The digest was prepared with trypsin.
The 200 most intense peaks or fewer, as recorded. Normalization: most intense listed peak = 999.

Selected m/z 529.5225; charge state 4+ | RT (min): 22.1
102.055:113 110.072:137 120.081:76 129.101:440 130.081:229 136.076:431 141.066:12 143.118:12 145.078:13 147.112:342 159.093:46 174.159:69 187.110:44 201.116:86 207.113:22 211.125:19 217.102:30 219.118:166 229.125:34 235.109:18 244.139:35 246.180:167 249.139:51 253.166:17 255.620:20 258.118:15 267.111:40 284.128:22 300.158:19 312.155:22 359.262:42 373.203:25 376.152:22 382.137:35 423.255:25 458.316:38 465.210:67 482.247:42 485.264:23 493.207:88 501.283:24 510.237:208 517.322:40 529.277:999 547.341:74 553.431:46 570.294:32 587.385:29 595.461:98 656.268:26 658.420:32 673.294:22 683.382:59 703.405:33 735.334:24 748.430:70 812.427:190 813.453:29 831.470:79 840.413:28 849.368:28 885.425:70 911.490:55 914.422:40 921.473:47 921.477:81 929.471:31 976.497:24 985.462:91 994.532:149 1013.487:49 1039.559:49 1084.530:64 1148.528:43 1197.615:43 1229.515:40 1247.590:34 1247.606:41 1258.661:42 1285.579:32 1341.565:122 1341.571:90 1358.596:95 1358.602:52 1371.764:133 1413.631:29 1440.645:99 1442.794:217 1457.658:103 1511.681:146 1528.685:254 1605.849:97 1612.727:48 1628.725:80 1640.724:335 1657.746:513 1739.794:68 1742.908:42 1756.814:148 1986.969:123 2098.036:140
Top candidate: KDEHYAIDRDDVAEVIVK
Certainty: 99%
PTMs: none
Formula: C92H147N25O32
Share of listed intensity explained: 52%
Stretches of unproven order: D2-E3, D8-D11
Fragment assignments: Imm-E = 102.055 | Imm-H = 110.072 | y1-18 = 129.101 | Imm-Y = 136.076 | y1 = 147.112 | int. YA-28 = 207.113 | int. YA = 235.109 | y2 = 246.180 | b4^2 = 255.620 | int. EH = 267.111 | int. AID = 300.158 | y3 = 359.262 | int. DEH = 382.137 | y9-18^2 = 485.264 | b4-17 = 493.207 | b4 = 510.237 | y5 = 587.385 | b5-17 = 656.268 | y6 = 658.420 | b5 = 673.294 | y17-17^2 = 985.462 | y11 = 1258.661 | b11-17 = 1341.571 | b11 = 1358.596 | y12 = 1371.764 | b12-17 = 1440.645 | y13 = 1442.794 | b12 = 1457.658 | b13-17 = 1511.681 | b13 = 1528.685 | y14 = 1605.849 | b14-17 = 1640.724 | b14 = 1657.746 | b15-17 = 1739.794 | y15 = 1742.908 | b15 = 1756.814 | y17 = 1986.969
Likely also present: M[Oxidation]VELM[Oxidation]YIK, charge 2, m/z 529.77; its peaks: b3 = 376.152 | y4 = 570.294 | y5 = 683.382 | y6 = 812.427 | y7 = 911.490